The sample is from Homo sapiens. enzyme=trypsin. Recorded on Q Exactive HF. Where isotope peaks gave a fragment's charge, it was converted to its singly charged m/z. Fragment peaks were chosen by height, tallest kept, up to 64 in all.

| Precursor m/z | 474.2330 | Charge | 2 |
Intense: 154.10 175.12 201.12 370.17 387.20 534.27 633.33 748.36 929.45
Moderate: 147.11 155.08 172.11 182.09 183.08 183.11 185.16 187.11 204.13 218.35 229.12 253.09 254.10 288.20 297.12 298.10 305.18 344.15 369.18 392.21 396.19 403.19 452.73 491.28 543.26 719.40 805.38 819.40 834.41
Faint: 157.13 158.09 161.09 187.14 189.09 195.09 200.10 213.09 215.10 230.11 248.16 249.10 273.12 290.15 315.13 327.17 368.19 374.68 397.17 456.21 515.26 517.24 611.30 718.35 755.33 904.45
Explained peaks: 175.12 is y1 +R, 290.15 is y2 +D, 387.20 is y3 +P, 534.27 is y4 +F, 633.33 is y5 +V, 748.36 is y6 +D, 374.68 is y6²⁺, 819.40 is y7 +A, 200.10 is b2 +QA, 315.13 is b3 +D, 158.09 is y1-NH3, 273.12 is y2-NH3, 370.17 is y3-NH3, 517.24 is y4-NH3, 182.09 is b2-H2O, 183.08 is b2-NH3, 297.12 is b3-H2O, 298.10 is b3-NH3, 396.19 is b4-H2O, 397.17 is b4-NH3, 543.26 is b5-H2O, 755.33 is b7-H2O, 172.11 is a2, 187.11 is int DV-CO, 213.09 is int PD, 215.10 is int DV
ID: QADVFPDR 99%
Mods: none; Chemical formula: C41H62N12O14; Monoisotopic mass: 946.4508 Da; Matched intensity: 58%; Taxon: Homo sapiens; Stretches of unproven order: none